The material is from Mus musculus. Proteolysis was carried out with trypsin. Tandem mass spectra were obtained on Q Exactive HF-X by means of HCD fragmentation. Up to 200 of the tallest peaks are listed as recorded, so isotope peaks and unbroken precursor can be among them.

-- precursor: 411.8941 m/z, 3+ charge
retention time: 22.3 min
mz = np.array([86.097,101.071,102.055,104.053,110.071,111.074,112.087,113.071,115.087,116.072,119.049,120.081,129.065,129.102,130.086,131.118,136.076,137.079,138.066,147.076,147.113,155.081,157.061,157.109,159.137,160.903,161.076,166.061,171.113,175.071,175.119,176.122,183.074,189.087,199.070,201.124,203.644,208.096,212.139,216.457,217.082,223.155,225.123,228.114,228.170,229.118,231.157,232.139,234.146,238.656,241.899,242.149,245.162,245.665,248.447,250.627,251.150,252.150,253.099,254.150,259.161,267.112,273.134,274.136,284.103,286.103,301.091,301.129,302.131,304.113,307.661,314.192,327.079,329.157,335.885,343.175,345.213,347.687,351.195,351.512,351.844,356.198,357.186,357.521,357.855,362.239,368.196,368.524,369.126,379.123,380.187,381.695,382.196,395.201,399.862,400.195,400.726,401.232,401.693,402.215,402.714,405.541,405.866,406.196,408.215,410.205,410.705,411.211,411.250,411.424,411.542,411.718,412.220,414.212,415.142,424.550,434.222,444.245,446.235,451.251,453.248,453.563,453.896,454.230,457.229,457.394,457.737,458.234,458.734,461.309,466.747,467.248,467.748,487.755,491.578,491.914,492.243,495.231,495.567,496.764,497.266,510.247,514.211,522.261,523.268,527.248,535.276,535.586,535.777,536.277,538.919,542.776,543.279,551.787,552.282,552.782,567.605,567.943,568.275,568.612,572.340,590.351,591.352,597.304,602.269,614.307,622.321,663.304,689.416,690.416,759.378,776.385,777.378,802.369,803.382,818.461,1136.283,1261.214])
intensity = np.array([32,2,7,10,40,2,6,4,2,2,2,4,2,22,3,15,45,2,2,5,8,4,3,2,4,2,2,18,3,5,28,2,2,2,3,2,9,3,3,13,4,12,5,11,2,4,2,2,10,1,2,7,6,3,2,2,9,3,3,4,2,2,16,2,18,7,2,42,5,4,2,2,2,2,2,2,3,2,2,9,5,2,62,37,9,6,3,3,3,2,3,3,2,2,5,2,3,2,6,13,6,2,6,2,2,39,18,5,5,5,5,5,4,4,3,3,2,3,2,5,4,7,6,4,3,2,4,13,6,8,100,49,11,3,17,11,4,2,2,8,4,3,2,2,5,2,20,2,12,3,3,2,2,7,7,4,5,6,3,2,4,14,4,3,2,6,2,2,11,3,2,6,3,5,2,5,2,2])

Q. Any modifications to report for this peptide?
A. No, none.

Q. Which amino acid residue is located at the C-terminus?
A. Lysine, written K.

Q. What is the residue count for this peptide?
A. 11 residues long.

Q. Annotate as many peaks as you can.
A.
147.113 y1+
234.146 y2+
362.239 y3+
461.309 y4+
231.157 y4++
590.351 y5+
689.416 y6+
345.213 y6++
818.461 y7+
453.248 y8++
496.764 y9++
242.149 b2+
129.102 y1-H2O+
130.086 y1-NH3+
572.340 y5-H2O+
400.726 y7-H2O++
444.245 y8-H2O++
487.755 y9-H2O++
551.787 y10-H2O++
552.282 y10-NH3++
225.123 b2-NH3+
527.248 b5-H2O+
535.276 b10-H2O++
86.097 Imm-L/I
101.071 Imm-Q
102.055 Imm-E
497.266 y9++ 13C
535.777 b10-H2O++ 13C
536.277 b10-H2O++ 13C2
552.782 y10-NH3++ 13C
591.352 y5+ 13C
690.416 y6+ 13C

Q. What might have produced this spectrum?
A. LQSSEVEVKSK (prob. 0.99)

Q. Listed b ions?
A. b2.